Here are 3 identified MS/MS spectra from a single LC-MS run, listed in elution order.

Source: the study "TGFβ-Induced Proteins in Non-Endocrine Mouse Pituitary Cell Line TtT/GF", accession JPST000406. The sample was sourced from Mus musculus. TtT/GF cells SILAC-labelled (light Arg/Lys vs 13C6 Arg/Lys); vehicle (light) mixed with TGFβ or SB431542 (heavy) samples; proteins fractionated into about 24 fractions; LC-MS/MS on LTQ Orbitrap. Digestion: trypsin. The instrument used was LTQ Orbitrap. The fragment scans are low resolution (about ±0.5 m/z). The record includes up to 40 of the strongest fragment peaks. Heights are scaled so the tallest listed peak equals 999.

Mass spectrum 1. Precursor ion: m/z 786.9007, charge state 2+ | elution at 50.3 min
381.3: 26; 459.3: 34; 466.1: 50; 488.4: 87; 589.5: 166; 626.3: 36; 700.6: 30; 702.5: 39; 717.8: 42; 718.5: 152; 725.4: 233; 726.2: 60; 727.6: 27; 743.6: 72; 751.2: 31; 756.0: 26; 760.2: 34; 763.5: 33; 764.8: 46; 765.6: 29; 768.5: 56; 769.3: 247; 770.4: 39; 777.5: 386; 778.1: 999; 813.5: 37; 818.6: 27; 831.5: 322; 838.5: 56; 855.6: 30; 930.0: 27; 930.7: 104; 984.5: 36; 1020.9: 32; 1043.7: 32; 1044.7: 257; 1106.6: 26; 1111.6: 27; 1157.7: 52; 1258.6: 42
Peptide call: QGETLNVLETGYSR[Label:13C(6)] [high, 99%]
Mass error: -1.2 ppm
Share of listed intensity explained: 66%
Order not shown by the fragments: Q1-T4, G11-R14
Labelled peaks: y4 (488.4); y5 (589.5); y6 (718.5); y7 (831.5); y8 (930.7); y8++ (466.1); y9 (1044.7); y10 (1157.7); b8 (855.6); b9 (984.5); y7-H2O (813.5); b6-NH3 (626.3); b7-NH3 (725.4); b8-NH3 (838.5); precursor-H2O++ (778.1); b7-NH3 isotope (726.2)

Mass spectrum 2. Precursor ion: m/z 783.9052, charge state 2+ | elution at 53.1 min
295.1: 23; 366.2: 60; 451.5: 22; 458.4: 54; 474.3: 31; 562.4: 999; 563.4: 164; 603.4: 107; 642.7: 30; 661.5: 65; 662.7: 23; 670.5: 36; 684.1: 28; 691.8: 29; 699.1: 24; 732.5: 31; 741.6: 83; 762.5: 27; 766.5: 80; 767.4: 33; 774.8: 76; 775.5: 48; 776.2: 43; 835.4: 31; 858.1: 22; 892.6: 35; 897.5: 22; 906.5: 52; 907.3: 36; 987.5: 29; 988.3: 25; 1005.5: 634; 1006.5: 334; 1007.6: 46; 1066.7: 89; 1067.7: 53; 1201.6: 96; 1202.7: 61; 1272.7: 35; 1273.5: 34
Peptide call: AVIFEDC[Carbamidomethyl]AVPVANR[Label:13C(6)] [high, 99%]
Mass error: -0.6 ppm
Share of listed intensity explained: 73%
Protein: Isobutyryl-CoA dehydrogenase, mitochondrial (Acad8, Q9D7B6)
Order not shown by the fragments: A1-V2, I3-D6, P10-V11, N13-R14
Labelled peaks: y2 (295.1); y3 (366.2); y5 (562.4); y6 (661.5); y7 (732.5); y8 (892.6); y12++ (699.1); b7 (835.4); b8 (906.5); b9 (1005.5); b11 (1201.6); b12 (1272.7); b9-H2O (987.5); y5 isotope (563.4); y6 isotope (662.7); b9 isotope (1006.5); b11 isotope (1202.7); b12 isotope (1273.5)

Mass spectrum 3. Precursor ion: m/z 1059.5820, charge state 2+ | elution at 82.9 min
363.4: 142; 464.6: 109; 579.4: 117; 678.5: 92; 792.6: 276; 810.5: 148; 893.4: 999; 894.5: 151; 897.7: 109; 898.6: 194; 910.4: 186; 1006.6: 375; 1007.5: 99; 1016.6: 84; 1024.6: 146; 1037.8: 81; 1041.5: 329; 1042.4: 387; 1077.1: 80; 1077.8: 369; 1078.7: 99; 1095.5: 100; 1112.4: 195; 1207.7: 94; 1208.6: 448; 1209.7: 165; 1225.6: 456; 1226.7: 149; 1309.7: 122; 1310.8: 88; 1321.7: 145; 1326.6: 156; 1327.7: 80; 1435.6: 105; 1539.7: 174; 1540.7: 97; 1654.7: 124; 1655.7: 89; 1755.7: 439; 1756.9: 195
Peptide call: ILQEAQNLMALTNVDTPLK[Label:13C(6)] [high, 99%]
Mass error: -0.2 ppm
Share of listed intensity explained: 85%
Order not shown by the fragments: I1-Q6, P17-K19
Labelled peaks: y3 (363.4); y4 (464.6); y5 (579.4); y6 (678.5); y7 (792.6); y8 (893.4); y9 (1006.6); y10 (1077.8); y11 (1208.6); y12 (1321.7); y13 (1435.6); b8 (910.4); b9 (1041.5); b10 (1112.4); b11 (1225.6); b12 (1326.6); b14 (1539.7); b15 (1654.7); b16 (1755.7); b10-NH3 (1095.5); b11-H2O (1207.7); b12-NH3 (1309.7); y8 isotope (894.5); y9 isotope (1007.5); y10 isotope (1078.7); y11 isotope (1209.7); b11 isotope (1226.7); b12-NH3 isotope (1310.8); b12 isotope (1327.7); b14 isotope (1540.7); b15 isotope (1655.7); b16 isotope (1756.9)